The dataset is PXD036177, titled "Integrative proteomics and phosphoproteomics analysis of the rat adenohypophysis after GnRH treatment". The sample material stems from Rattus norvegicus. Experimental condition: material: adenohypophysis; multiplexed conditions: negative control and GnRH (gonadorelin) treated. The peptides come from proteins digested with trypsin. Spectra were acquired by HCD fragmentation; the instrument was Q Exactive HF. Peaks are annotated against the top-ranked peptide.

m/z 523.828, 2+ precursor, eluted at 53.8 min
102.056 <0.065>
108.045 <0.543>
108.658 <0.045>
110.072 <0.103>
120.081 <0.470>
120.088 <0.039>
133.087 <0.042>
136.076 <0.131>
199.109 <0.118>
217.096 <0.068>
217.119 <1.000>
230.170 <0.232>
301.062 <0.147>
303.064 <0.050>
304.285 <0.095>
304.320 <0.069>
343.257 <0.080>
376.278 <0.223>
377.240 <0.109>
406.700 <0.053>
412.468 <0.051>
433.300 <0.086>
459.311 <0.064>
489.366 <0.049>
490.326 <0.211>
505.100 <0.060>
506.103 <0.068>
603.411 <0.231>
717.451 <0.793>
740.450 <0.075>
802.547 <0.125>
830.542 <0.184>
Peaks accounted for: y2+ +PT at 217.119; b1+ +[TMT6plex]-F at 377.240; b2+ +I at 490.326; b3+ +L at 603.411; b4+ +N at 717.451; b5+ +L at 830.542; y1-H2O+ at 102.056; y2-H2O+ at 199.109; a5+ at 802.547; imm. F at 120.081; cleaved tag at 230.170
Top hit: [TMT6plex]-FILNLPT (probable)
Mods: a TMT 6/10/11-plex tag on the N-terminus; Monoisotopic mass: 1045.6375 Da; Backbone bonds with an ion: 5 of 6; Observed mass: 1045.641 Da; Specificity: one end was not made by the enzyme